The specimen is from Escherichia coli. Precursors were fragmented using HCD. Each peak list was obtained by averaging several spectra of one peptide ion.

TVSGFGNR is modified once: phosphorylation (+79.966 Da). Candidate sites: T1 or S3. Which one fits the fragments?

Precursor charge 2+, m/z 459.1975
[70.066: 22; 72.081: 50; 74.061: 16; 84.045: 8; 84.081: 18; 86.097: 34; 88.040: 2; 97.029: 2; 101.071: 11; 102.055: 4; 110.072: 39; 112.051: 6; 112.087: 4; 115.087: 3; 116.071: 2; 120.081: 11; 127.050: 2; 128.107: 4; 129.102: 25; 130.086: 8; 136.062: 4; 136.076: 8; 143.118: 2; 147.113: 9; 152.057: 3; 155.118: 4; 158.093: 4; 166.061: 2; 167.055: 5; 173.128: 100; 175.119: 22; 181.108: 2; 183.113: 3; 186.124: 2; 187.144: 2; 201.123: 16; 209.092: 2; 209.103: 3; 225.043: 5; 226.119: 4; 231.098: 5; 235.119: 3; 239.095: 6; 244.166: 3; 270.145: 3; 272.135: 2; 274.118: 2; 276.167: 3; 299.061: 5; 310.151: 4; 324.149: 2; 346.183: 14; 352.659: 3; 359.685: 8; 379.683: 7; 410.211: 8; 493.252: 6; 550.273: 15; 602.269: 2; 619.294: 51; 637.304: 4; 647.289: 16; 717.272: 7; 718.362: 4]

The site is S3, and the peptide is written TVS(ph)GFGNR. b2 at 201.123 and y6 at 717.272: consistent with S3, not with T1.

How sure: 99%
Ion assignments:
| m/z | ion |
|---|---|
| 175.119 | y1 |
| 346.183 | y3 |
| 493.252 | y4 |
| 550.273 | y5 |
| 717.272 | y6 |
| 201.123 | b2 |
| 158.093 | y1-NH3 |
| 272.135 | y2-NH3 |
| 619.294 | y6-H3PO4 |
| 310.151 | y6-H3PO4 2+ |
| 718.362 | y7-H3PO4 |
| 359.685 | y7-H3PO4 2+ |
| 183.113 | b2-H2O |
| 270.145 | b3-H3PO4 |
| 74.061 | a1 |
| 173.128 | a2 |
| 410.211 | precursor-H3PO4 2+ |
| 72.081 | immonium V |
| 112.087 | immonium R-NH3 |
| 120.081 | immonium F |